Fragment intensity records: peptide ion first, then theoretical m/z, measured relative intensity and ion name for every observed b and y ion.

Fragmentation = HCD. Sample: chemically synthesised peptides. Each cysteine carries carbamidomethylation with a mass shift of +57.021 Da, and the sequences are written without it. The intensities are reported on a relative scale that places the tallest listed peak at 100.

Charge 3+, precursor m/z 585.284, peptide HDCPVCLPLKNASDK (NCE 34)
1341.719 | 1 (y12)
1244.667 | 2 (y11)
1145.598 | 12 (y10)
1092.496 | 4 (b9)
985.568 | 10 (y9)
882.360 | 25 (b7)
872.484 | 100 (y8)
808.892 | 1 (y14++)
804.369 | 2 (b14++)
775.431 | 16 (y7)
769.276 | 42 (b6)
751.379 | 8 (y13++)
703.339 | 3 (b12++)
671.363 | 15 (y12++)
667.821 | 1 (b11++)
662.347 | 28 (y6)
622.837 | 2 (y11++)
609.245 | 64 (b5)
573.303 | 2 (y10++)
534.252 | 29 (y5)
510.177 | 6 (b4)
493.287 | 2 (y9++)
436.745 | 36 (y8++)
420.209 | 6 (y4)
413.124 | 51 (b3)
388.219 | 1 (y7++)
385.141 | 8 (b6++)
349.172 | 7 (y3)
305.126 | 15 (b5++)
262.140 | 8 (y2)
255.592 | 3 (b4++)
253.093 | 34 (b2)
147.113 | 18 (y1)

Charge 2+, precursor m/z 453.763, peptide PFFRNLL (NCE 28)
809.467 | 100 (y6)
775.425 | 10 (b6)
662.398 | 85 (y5)
548.298 | 2 (b4)
515.330 | 7 (y4)
388.216 | 13 (b6++)
331.674 | 9 (b5++)
245.186 | 2 (y2)
245.128 | 13 (b2)
132.102 | 7 (y1)

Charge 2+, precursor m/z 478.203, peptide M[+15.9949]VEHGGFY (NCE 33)
808.362 | 3 (y7)
774.324 | 20 (b7)
709.294 | 6 (y6)
627.255 | 38 (b6)
580.251 | 5 (y5)
570.234 | 4 (b5)
513.213 | 8 (b4)
376.154 | 8 (b3)
329.150 | 16 (y2)
314.131 | 4 (b6++)
247.111 | 5 (b2)
182.081 | 100 (y1)

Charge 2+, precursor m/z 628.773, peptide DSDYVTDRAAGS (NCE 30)
1151.496 | 3 (b11)
1094.475 | 11 (b10)
1054.480 | 11 (y10)
1023.438 | 9 (b9)
952.401 | 5 (b8)
939.453 | 25 (y9)
776.390 | 62 (y8)
677.321 | 100 (y7)
580.225 | 4 (b5)
576.274 | 16 (y6)
481.157 | 19 (b4)
461.247 | 12 (y5)
318.093 | 48 (b3)
203.066 | 11 (b2)
163.071 | 10 (y2)
106.050 | 3 (y1)

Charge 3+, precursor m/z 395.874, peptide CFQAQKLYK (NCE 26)
876.440 | 11 (b7)
763.356 | 2 (b6)
750.451 | 53 (y6)
679.414 | 21 (y5)
635.261 | 13 (b5)
551.355 | 53 (y4)
520.255 | 4 (b8++)
513.293 | 100 (y8++)
507.202 | 26 (b4)
439.758 | 45 (y7++)
436.165 | 43 (b3)
423.260 | 62 (y3)
375.729 | 83 (y6++)
340.211 | 4 (y5++)
310.176 | 70 (y2)
308.106 | 30 (b2)
276.181 | 11 (y4++)
147.113 | 81 (y1)

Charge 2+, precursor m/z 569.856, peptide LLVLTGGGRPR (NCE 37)
1025.621 | 2 (y10)
964.594 | 1 (b10)
912.537 | 18 (y9)
867.541 | 5 (b9)
813.469 | 34 (y8)
700.385 | 44 (y7)
599.337 | 26 (y6)
542.316 | 7 (y5)
513.314 | 17 (y10++)
485.294 | 2 (y4)
456.772 | 32 (y9++)
439.328 | 1 (b4)
428.273 | 1 (y3)
407.238 | 19 (y8++)
350.696 | 10 (y7++)
326.244 | 28 (b3)
300.172 | 2 (y6++)
272.172 | 13 (y2)
227.175 | 100 (b2)
175.119 | 8 (y1)

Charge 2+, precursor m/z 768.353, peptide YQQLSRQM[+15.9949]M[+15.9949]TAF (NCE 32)
1299.582 | 1 (b10)
1244.576 | 22 (y10)
1198.534 | 4 (b9)
1051.499 | 15 (b8)
1003.434 | 18 (y8)
916.402 | 7 (y7)
904.464 | 13 (b7)
776.405 | 14 (b6)
650.295 | 5 (b10++)
622.792 | 2 (y10++)
599.771 | 8 (b9++)
533.272 | 8 (b4)
526.253 | 11 (b8++)
485.206 | 3 (y4)
452.735 | 4 (b7++)
420.188 | 40 (b3)
338.171 | 3 (y3)
292.129 | 100 (b2)
237.123 | 10 (y2)
166.086 | 15 (y1)

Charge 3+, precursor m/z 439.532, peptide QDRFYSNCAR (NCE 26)
917.393 | 1 (y7)
911.401 | 3 (b7)
797.358 | 9 (b6)
770.325 | 9 (y6)
710.326 | 16 (b5)
607.262 | 100 (y5)
594.764 | 47 (y9++)
547.262 | 26 (b4)
537.251 | 27 (y8++)
520.230 | 84 (y4)
406.187 | 76 (y3)
400.194 | 6 (b3)
399.182 | 3 (b6++)
304.134 | 6 (y5++)
260.618 | 6 (y4++)
246.156 | 30 (y2)
203.597 | 6 (y3++)
175.119 | 24 (y1)

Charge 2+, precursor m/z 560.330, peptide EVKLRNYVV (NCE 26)
1002.573 | 18 (b8)
903.505 | 27 (b7)
891.541 | 69 (y7)
763.446 | 58 (y6)
740.441 | 7 (b6)
650.362 | 27 (y5)
626.398 | 4 (b5)
501.790 | 100 (b8++)
495.808 | 60 (y8++)
452.256 | 24 (b7++)
446.274 | 91 (y7++)
229.118 | 22 (b2)
217.155 | 29 (y2)
118.086 | 13 (y1)